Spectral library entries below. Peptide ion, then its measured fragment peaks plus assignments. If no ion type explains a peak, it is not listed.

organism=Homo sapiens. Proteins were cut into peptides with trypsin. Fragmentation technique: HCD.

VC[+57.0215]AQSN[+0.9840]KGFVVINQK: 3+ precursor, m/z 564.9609
1) 120.081 | 33 immonium F
2) 129.102 | 90 y1-H2O
3) 147.112 | 19 y1
4) 257.161 | 16 y2-H2O
5) 258.144 | 15 y2-NH3
6) 275.172 | 32 y2
7) 372.186 | 18 y3-NH3
8) 389.214 | 85 y3
9) 502.298 | 73 y4
10) 516.816 | 12 y9++
11) 601.369 | 82 y5
12) 617.842 | 58 y11++
13) 700.435 | 43 y6
14) 788.390 | 78 y14-H2O++
15) 797.399 | 100 y14++
16) 904.526 | 81 y8
17) 993.438 | 15 b9
18) 1092.498 | 15 b10
Conf.: very likely